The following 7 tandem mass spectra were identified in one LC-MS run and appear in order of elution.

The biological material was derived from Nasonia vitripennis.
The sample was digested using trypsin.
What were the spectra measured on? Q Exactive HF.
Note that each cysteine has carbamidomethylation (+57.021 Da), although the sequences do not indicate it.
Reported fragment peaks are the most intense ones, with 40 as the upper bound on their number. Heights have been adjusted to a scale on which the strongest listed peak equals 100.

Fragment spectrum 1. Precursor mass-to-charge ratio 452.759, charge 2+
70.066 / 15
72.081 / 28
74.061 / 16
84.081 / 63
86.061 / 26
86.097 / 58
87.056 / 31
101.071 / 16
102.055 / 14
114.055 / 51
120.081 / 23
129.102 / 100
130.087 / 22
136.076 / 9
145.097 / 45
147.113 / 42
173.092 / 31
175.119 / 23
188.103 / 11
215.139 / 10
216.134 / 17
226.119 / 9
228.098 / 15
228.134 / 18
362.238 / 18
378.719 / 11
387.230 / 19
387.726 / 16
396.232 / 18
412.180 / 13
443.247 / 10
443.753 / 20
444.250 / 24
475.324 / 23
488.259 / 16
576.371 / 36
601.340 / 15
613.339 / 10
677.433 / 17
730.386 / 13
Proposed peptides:
#1 [+42.0106]-ANTTISKK, probability 99%
Calculated monoisotopic mass: 903.5025 Da
Explained intensity: 64%
Bonds covered: 6 of 7
Organism: Nasonia vitripennis
Explained peaks:
mz,ion
74.06,imm T
84.08,imm K-NH3
86.06,a1
86.10,imm L/I
87.06,imm N
114.06,b1
129.10,y1-H2O
130.09,y1-NH3
147.11,y1
215.14,internal TI
216.13,internal SK
228.10,b2
362.24,y3
387.23,y7-H2O++
396.23,y7++
412.18,b4-H2O
443.75,parent-H2O++
444.25,parent-NH3++
475.32,y4
576.37,y5

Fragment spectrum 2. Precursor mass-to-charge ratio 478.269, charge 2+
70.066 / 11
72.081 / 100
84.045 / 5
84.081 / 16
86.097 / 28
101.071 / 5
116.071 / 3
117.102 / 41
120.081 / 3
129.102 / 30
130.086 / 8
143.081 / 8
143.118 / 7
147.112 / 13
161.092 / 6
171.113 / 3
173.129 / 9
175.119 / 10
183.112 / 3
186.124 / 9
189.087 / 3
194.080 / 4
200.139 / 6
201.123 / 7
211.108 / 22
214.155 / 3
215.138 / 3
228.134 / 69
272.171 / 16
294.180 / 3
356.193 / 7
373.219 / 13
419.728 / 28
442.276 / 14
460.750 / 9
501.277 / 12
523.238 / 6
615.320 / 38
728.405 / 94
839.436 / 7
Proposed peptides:
#1 VQLNQTPR, probability 99%
Calculated monoisotopic mass: 954.5247 Da
Explained intensity: 69%
Bonds covered: 6 of 7
Explained peaks:
mz,ion
70.07,imm P
72.08,imm V
84.05,imm Q-NH3
86.10,imm L/I
101.07,imm Q
175.12,y1
200.14,a2
211.11,b2-NH3
228.13,b2
272.17,y2
356.19,y3-NH3
373.22,y3
419.73,y7-H2O++
501.28,y4
615.32,y5
728.41,y6
839.44,y7-NH3

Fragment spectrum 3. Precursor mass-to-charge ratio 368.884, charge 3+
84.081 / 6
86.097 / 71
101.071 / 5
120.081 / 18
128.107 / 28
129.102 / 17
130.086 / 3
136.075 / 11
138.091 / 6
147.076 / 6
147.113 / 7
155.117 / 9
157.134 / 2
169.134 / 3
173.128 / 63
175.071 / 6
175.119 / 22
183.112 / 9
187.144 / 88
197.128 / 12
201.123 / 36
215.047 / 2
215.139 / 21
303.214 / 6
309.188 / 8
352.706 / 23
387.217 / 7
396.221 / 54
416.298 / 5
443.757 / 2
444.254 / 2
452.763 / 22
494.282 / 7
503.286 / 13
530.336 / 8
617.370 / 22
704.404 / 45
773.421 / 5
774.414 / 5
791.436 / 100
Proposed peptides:
#1 VTLSSSNLKR, probability 99%
Calculated monoisotopic mass: 1103.6299 Da
Explained intensity: 86%
Bonds covered: 9 of 9
Organism: Nasonia vitripennis
Explained peaks:
mz,ion
84.08,imm K-NH3
86.10,imm L/I
147.08,internal SS-CO
173.13,a2
175.07,internal SS
175.12,y1
183.11,b2-H2O
187.14,internal TL-CO
197.13,internal TL-H2O
201.12,b2
215.14,internal TL
303.21,y2
309.19,y5++
352.71,y6++
387.22,y7-H2O++
396.22,y7++
416.30,y3
443.76,y8-H2O++
444.25,y8-NH3++
452.76,y8++
494.28,y9-H2O++
503.29,y9++
530.34,y4
617.37,y5
704.40,y6
773.42,y7-H2O
774.41,y7-NH3
791.44,y7

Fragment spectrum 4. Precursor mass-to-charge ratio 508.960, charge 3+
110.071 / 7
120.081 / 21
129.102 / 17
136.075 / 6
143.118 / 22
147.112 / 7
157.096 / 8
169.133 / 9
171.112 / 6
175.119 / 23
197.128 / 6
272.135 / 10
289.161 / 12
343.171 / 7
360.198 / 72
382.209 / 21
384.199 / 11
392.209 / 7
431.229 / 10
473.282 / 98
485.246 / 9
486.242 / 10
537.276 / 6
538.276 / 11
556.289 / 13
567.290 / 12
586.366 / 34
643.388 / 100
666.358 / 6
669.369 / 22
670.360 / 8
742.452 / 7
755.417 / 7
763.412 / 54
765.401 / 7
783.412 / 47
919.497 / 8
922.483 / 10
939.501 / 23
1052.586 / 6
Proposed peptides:
#1 FVHTALNVGLLANR, probability 99%
Calculated monoisotopic mass: 1523.8572 Da
Explained intensity: 76%
Bonds covered: 11 of 13
Organism: Nasonia vitripennis
Explained peaks:
mz,ion
110.07,imm H
120.08,imm F
143.12,internal GL-CO
171.11,internal GL
175.12,y1
272.14,y2-NH3
289.16,y2
343.17,y3-NH3
360.20,y3
384.20,b3
392.21,b7++
473.28,y4
485.25,b4
538.28,b5-H2O
556.29,b5
586.37,y5
643.39,y6
669.37,b6
742.45,y7
755.42,a7
765.40,b7-H2O
783.41,b7
922.48,b9-NH3
939.50,b9
1052.59,b10
Apparently also in the isolation window: VGVPVYAWK, 2+, precursor 509.79. Ions: y1 147.11, b2 157.10, y4 567.29, y5 666.36, y6 763.41, y8 919.50

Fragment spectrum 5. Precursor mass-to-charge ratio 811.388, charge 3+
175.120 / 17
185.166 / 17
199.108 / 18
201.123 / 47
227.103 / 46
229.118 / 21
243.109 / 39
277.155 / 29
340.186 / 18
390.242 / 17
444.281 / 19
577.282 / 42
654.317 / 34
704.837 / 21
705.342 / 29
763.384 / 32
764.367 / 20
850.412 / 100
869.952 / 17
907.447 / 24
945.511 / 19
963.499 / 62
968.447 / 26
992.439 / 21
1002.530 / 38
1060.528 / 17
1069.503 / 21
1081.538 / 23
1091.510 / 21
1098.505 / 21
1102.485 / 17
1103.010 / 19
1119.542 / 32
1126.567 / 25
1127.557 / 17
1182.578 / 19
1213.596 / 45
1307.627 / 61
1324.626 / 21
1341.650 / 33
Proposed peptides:
#1 NQSSTFVNNVQSYISSVSEDVK, probability 90%
Calculated monoisotopic mass: 2431.1503 Da
Explained intensity: 38%
Bonds covered: 9 of 21
Organism: Nasonia vitripennis
Explained peaks:
mz,ion
243.11,b2
577.28,y5
763.38,y7
850.41,y8
963.50,y9
992.44,b9
1091.51,b10
1126.57,y10
1213.60,y11
1324.63,y12-NH3
1341.65,y12

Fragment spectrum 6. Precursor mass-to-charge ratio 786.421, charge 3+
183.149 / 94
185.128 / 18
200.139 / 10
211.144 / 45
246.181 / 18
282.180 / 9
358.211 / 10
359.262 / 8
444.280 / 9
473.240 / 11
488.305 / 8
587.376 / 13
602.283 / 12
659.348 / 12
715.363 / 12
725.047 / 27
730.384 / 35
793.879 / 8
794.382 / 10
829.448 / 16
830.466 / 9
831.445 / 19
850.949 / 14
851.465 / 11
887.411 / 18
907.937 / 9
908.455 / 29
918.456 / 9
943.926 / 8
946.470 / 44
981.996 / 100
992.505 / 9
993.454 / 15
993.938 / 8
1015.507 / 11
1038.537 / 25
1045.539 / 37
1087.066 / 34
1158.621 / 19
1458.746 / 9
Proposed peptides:
#1 LAPIFDELGDKLVDEDVEIVK, probability 99%
Calculated monoisotopic mass: 2356.2414 Da
Explained intensity: 74%
Bonds covered: 13 of 20
Organism: Nasonia vitripennis
Explained peaks:
mz,ion
183.15,internal PI-CO
185.13,b2
211.14,internal PI
246.18,y2
282.18,b3
358.21,internal PIF
359.26,y3
473.24,internal PIFD
488.31,y4
587.38,y5
602.28,internal PIFDE
715.36,internal PIFDEL
725.05,y19+++
831.45,y7
850.95,y15++
908.46,y16++
946.47,y8
982.00,y17++
1038.54,y18++
1045.54,y9
1087.07,y19++
1158.62,y10

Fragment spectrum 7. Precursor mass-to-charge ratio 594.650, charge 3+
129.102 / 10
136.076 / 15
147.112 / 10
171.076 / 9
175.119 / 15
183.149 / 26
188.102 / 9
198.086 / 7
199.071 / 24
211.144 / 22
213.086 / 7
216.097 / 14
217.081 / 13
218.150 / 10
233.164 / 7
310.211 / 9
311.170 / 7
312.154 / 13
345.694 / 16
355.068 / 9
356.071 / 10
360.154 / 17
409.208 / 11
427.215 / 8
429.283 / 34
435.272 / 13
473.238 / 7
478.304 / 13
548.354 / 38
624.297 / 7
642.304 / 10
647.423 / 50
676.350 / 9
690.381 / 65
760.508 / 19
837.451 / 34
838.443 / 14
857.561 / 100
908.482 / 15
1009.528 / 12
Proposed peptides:
#1 NTITETLTAFPDFLAK, probability 99%
Calculated monoisotopic mass: 1780.9247 Da
Explained intensity: 40%
Bonds covered: 8 of 15
Organism: Nasonia vitripennis
Explained peaks:
mz,ion
129.10,y1-H2O
147.11,y1
188.10,a2
198.09,b2-H2O
199.07,b2-NH3
216.10,b2
218.15,y2
311.17,b3-H2O
312.15,b3-NH3
345.69,y6++
360.15,internal FPD
473.24,internal PDFL
478.30,y4
642.30,b6-H2O
690.38,y6
837.45,y7
908.48,y8
1009.53,y9
Apparently also in the isolation window: ESLPLVIFLR, 2+, precursor 593.86. Ions: y1 175.12, b2 217.08, b4 427.22, y3 435.27, y4 548.35, y5 647.42, y6 760.51, y7 857.56